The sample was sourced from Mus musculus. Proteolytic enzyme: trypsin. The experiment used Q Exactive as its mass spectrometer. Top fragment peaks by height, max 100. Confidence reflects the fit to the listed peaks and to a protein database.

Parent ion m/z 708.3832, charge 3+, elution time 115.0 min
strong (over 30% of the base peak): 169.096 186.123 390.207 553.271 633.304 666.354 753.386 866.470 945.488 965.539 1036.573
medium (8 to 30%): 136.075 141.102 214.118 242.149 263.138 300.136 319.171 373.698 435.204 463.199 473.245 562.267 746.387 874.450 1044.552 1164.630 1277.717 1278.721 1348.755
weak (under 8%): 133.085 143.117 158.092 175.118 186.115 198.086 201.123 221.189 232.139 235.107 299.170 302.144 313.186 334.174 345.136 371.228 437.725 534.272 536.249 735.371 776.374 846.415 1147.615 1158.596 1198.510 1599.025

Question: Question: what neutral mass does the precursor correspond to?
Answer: 2122.128 Da, calculated as (m/z − 1.00728) × 3.

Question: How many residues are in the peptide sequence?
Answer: Residue count: 20.

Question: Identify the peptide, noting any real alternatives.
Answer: NVPAMYVAIQAVLSLYASGR
ID confidence: 99%

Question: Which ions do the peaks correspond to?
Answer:
imm Y	136.08
internal-PA-CO	141.10
y1-NH3+	158.09
internal-PA	169.10
y1+	175.12
a2+	186.12
internal-LS	201.12
b2+	214.12
y2+	232.14
internal-YA	235.11
internal-IQ	242.15
internal-YV	263.14
internal-QAV	299.17
internal-PAM	300.14
y3-NH3+	302.14
internal-AIQ	313.19
y3+	319.17
internal-YVA	334.17
internal-AVLS	371.23
y4+	390.21
internal-PAMY	463.20
y5-NH3+	536.25
y5+	553.27
internal-PAMYV	562.27
internal-PAMYVA	633.30
y6+	666.35
y7-H2O+	735.37
y7+	753.39
b8+	846.42
y8+	866.47
y9+	965.54
y10+	1036.57
y11-NH3+	1147.62
b11+	1158.60
y11+	1164.63
y12+	1277.72
y12+ 13C	1278.72
y13+	1348.76

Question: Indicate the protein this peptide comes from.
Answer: Actin, alpha skeletal muscle (Acta1, P68134), residues 130 to 149; number of other genes with the same peptide: 4.